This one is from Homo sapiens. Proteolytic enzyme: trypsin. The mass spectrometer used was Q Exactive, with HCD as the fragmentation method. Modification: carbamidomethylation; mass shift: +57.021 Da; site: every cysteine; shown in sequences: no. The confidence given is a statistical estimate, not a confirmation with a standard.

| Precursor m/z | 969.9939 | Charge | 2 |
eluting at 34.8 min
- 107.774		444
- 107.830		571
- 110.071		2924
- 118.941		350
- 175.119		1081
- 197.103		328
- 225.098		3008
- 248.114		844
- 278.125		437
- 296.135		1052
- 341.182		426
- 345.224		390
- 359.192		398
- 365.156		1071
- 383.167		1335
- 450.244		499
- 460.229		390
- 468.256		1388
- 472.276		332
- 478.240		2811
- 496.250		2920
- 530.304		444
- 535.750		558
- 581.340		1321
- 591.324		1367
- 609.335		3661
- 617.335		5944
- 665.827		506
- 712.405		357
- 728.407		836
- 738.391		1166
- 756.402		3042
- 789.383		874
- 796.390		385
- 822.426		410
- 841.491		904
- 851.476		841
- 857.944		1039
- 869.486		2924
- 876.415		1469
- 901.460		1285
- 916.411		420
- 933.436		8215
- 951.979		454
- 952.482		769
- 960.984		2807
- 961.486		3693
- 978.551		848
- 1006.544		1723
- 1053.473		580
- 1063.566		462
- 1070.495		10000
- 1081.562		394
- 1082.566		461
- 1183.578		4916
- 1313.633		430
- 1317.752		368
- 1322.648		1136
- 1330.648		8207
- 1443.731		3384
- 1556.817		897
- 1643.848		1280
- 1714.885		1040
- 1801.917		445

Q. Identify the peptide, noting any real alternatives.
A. HSASLIFLHGSGDSGQGLR
Confidence: high
Next best: none

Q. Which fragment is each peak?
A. y1 at 175.119, y3 at 345.224, y5 at 530.304, y6 at 617.335, y8 at 789.383, y9 at 876.415, y10 at 933.436, y11 at 1070.495, y11++ at 535.750, y12 at 1183.578, y13 at 1330.648, y13++ at 665.827, y14 at 1443.731, y15 at 1556.817, y16 at 1643.848, y16++ at 822.426, y17 at 1714.885, y17++ at 857.944, y18 at 1801.917, y18++ at 901.460, b2 at 225.098, b3 at 296.135, b4 at 383.167, b5 at 496.250, b6 at 609.335, b7 at 756.402, b8 at 869.486, b9 at 1006.544, b10 at 1063.566, b13 at 1322.648, y10-NH3 at 916.411, y11-NH3 at 1053.473, b3-H2O at 278.125, b4-H2O at 365.156, b5-H2O at 478.240, b6-H2O at 591.324, b7-H2O at 738.391, b8-H2O at 851.476, a2 at 197.103, a5 at 468.256, a6 at 581.340, a7 at 728.407, a8 at 841.491, a9 at 978.551, precursor-H2O++ at 960.984, precursor-NH3++ at 961.486, internal SASL at 359.192, H immonium at 110.071

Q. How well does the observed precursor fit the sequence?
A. Theoretical m/z = 969.9927, thus error = +1.3 ppm.

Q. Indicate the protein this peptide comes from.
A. Lysophospholipase-like protein 1 (LYPLAL1, Q5VWZ2), residues 20 to 38.

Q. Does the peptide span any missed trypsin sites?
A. None present.